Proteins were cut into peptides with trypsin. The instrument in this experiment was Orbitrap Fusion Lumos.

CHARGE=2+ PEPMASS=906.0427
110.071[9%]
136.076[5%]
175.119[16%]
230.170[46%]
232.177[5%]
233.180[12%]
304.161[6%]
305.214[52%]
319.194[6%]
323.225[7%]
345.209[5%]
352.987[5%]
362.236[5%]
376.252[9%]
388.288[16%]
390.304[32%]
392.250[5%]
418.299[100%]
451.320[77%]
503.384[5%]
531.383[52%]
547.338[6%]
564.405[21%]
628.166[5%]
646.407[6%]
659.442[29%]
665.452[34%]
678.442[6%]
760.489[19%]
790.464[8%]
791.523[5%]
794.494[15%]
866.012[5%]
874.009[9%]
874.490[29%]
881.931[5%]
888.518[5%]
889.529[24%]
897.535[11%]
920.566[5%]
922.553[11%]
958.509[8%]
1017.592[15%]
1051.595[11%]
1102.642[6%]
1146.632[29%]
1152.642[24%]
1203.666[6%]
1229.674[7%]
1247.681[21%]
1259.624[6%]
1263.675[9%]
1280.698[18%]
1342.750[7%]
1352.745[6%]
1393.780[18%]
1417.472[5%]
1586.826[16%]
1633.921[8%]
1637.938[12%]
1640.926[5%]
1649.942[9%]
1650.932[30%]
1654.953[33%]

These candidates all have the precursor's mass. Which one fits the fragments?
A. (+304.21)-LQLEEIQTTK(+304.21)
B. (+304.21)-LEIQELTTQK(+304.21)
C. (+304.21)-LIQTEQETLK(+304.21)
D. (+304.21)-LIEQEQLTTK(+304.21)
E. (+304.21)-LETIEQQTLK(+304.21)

C, i.e. (+304.21)-LIQTEQETLK(+304.21). Matched fragment ions of the b and y series: 5 for A, 4 for B, 17 for C, 5 for D and 8 for E.

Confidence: confident
What each peak is:
- 305.214: whole tag
- 390.304: a1
- 418.299: b1
- 451.320: y1
- 503.384: a2
- 531.383: b2
- 564.405: y2
- 659.442: b3
- 665.452: y3
- 760.489: b4
- 794.494: y4
- 889.529: b5
- 897.535: prec-NH3^2
- 922.553: y5
- 1017.592: b6
- 1051.595: y6
- 1146.632: b7
- 1152.642: y7
- 1229.674: b8-H2O
- 1247.681: b8
- 1263.675: y8-NH3
- 1280.698: y8
- 1342.750: b9-H2O
- 1393.780: y9